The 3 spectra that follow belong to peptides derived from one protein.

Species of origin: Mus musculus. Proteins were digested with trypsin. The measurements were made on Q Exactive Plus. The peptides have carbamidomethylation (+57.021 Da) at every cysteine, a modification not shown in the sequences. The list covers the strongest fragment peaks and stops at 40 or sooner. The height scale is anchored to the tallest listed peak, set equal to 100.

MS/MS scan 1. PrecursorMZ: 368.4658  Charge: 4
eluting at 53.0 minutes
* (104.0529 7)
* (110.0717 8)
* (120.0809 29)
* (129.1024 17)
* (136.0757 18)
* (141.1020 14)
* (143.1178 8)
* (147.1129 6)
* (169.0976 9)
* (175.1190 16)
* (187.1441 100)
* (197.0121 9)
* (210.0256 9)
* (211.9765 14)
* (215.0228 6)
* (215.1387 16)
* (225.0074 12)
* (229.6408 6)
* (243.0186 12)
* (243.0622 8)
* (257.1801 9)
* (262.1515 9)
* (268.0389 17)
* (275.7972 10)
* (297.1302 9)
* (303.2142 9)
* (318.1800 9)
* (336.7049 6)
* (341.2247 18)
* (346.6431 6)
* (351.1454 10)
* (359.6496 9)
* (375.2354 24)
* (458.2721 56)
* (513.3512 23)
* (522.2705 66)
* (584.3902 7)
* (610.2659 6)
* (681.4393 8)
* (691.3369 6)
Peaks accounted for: 147.1129 y1 +K, 303.2142 y2 +R, 513.3512 y4 +PL, 257.1801 y4^2, 584.3902 y5 +A, 681.4393 y6 +P, 341.2247 y6^2, 691.3369 b6, 129.1024 y1-H2O, 136.0757 immonium Y
Possible peptides:
* SKQPSYVPAPLRK: 99%

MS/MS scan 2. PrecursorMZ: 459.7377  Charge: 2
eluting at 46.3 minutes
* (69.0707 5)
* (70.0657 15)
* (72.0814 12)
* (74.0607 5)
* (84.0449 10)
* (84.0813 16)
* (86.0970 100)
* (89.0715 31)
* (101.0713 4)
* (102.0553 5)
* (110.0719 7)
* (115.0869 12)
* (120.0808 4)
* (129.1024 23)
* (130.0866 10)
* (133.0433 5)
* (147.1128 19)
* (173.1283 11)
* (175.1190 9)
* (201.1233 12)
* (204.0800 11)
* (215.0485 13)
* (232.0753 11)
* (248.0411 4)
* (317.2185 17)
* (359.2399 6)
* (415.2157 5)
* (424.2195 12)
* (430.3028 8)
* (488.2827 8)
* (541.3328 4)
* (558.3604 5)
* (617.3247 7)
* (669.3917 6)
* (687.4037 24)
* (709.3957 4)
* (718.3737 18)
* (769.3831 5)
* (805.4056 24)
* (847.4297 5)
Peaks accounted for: 147.1128 y1 +K, 317.2185 y3 +GL, 430.3028 y4 +I, 558.3604 y5 +Q, 687.4037 y6 +E, 847.4297 y7 +C, 424.2195 y7^2, 232.0753 b2 +AC, 129.1024 y1-H2O, 130.0866 y1-NH3, 541.3328 y5-NH3, 669.3917 y6-H2O, 415.2157 y7-H2O^2, 204.0800 a2, 84.0449 immonium E-H2O, 84.0813 immonium K-NH3, 86.0970 immonium L/I, 101.0713 immonium Q, 102.0553 immonium E, 133.0433 immonium C(cam)
Possible peptides:
* ACEQIGLK: 99%

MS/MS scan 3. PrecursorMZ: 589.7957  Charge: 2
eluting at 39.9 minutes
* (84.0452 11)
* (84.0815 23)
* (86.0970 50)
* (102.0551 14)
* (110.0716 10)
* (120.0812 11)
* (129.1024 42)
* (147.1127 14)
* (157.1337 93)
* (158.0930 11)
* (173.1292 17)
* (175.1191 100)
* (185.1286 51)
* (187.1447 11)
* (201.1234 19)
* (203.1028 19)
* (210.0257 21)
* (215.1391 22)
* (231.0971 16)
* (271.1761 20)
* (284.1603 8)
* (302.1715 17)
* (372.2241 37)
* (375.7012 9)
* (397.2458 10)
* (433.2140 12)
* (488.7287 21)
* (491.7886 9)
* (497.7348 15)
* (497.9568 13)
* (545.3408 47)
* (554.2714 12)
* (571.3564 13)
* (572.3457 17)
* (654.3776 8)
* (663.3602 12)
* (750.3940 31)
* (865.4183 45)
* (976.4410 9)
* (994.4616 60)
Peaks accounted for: 175.1191 y1 +R, 663.3602 y5, 750.3940 y6 +S, 375.7012 y6^2, 865.4183 y7 +D, 433.2140 y7^2, 994.4616 y8 +E, 497.7348 y8^2, 554.2714 y9^2 +L, 185.1286 b2 +AL, 158.0930 y1-NH3, 488.7287 y8-H2O^2, 157.1337 a2, 84.0452 immonium E-H2O, 84.0815 immonium K-NH3, 86.0970 immonium L/I, 102.0551 immonium E
Possible peptides:
* ALEDSSCLKR: 99%

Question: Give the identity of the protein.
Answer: LIM domain only 7 (Lmo7, A0AAQ4VMW3).